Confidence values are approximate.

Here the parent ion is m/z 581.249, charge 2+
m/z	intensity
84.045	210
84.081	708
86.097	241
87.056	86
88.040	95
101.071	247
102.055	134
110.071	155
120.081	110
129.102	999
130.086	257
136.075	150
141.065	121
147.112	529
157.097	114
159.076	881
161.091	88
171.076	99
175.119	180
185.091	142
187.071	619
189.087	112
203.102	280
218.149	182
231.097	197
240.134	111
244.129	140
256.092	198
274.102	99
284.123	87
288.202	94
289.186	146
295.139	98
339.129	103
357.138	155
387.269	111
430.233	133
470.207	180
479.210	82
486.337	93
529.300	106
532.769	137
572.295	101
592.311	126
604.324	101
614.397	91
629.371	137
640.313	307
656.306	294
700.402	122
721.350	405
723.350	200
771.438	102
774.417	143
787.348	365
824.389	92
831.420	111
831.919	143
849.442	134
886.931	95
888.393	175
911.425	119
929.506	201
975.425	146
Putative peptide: DASTMGYM(ox)AAK, probability 0.80; DASTM(ox)GYMAAK, probability 0.20
From protein: Heat shock protein 83 (A0A7M7GKI1)
Location: 613-623
Organism: Nasonia vitripennis
Neutral mass: 1160.483 Da
Marked peaks (top candidate):
mz,ion
84.081,K-NH3 immonium
88.040,a1
129.102,y1-H2O
130.086,y1-NH3
136.075,Y immonium
147.112,y1
159.076,a2
187.071,b2
218.149,y2
256.092,b3-H2O
274.102,b3
289.186,y3
357.138,b4-H2O
479.210,y9-H2O++
592.311,y6-CH4SO
656.306,y6
723.350,y7-CH4SO
787.348,y7
888.393,y8
911.425,y9-CH4SO
975.425,y9

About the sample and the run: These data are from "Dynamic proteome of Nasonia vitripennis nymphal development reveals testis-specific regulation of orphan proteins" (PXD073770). The sample comes from Nasonia vitripennis. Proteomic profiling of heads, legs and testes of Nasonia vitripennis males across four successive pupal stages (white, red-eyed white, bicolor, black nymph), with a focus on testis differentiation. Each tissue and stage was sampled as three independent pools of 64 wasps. Digestion of the proteins employed trypsin. Recorded on Q Exactive HF.